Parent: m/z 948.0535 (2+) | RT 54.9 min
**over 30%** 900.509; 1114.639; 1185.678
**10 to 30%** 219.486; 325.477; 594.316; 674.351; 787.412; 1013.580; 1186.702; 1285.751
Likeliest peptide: VGLGGLNVATIILNE[Carbamidomethyl]QVK
Conf.: 35%
Observed mass: 1894.092 Da
Peak labels: y7 at 900.509, y9 at 1114.639, y10 at 1185.678, b7-NH3 at 594.316

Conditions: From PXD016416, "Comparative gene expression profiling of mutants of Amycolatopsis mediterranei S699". This sample is of Amycolatopsis mediterranei S699 origin. Sample conditions: material: cells. The peptides come from proteins digested with trypsin. Instrument for these spectra: Q Exactive.